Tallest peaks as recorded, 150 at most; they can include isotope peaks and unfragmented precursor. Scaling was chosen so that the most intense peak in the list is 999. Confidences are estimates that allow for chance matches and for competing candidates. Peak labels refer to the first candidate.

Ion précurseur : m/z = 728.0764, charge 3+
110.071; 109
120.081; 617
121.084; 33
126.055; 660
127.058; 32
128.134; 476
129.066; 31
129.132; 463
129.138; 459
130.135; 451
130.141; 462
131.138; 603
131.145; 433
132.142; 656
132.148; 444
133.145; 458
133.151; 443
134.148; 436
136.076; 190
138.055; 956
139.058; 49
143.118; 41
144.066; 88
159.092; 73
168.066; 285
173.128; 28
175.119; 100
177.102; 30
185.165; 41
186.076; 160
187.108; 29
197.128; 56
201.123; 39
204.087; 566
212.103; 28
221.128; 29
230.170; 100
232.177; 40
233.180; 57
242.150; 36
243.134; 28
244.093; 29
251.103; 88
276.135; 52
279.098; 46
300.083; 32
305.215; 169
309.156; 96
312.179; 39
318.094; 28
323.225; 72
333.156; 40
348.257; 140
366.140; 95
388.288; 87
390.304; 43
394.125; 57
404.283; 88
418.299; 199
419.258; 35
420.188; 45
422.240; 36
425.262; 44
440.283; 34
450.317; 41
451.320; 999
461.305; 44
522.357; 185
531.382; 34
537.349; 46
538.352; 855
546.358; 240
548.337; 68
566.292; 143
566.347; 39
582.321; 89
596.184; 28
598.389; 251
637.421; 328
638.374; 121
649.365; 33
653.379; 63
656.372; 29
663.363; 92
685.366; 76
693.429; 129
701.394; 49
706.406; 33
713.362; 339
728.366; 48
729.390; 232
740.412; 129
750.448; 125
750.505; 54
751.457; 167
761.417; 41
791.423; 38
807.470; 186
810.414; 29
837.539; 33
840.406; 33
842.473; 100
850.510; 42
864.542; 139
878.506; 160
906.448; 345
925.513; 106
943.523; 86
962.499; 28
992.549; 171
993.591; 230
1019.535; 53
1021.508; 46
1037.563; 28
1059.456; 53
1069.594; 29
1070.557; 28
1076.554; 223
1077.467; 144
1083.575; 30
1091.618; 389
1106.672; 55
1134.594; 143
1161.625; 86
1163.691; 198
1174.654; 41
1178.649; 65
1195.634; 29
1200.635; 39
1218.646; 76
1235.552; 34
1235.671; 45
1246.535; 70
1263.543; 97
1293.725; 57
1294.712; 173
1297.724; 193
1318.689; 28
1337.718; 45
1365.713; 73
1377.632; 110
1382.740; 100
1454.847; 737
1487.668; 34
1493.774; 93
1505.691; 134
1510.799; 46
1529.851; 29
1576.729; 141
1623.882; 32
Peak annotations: 175.119 [y1 +R], 312.179 [y2 +H], 425.262 [y3 +L], 638.374 [y5 +NV], 751.457 [y6 +L], 864.542 [y7 +L], 993.591 [y8 +E], 1106.672 [y9 +I], 1163.691 [y10 +G], 404.283 [b1 +[+304.2071]-V], 461.305 [b2 +G], 548.337 [b3 +S], 663.363 [b4 +D], 791.423 [b5 +Q], 906.448 [b6 +D], 1019.535 [b7 +L], 1076.554 [b8 +G], 1318.689 [b10 +IE], 1091.618 [precursor^2+], 110.071 [immonium H], 305.215 [tag ion], 128.134 [reporter], 129.132 [reporter], 129.138 [reporter], 130.135 [reporter], 130.141 [reporter], 131.138 [reporter], 131.145 [reporter], 132.142 [reporter], 132.148 [reporter], 133.145 [reporter], 133.151 [reporter], 134.148 [reporter]
Top hit: [+304.2071]-VGSDQDLGIELLNVLHR, probable, 90%
Modified residues: a TMTpro tag on the N-terminus
Neutral mass: 2181.207 Da

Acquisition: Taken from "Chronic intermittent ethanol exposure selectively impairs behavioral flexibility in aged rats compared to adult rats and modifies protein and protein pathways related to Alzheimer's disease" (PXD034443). The sample material stems from Rattus norvegicus. Recorded for this sample: material: hippocampus; time: aged (70 weeks old at start); tmt mix: ethanol gavage and water gavage rats; fraction: 4. The protease here was trypsin. Run on Q Exactive HF.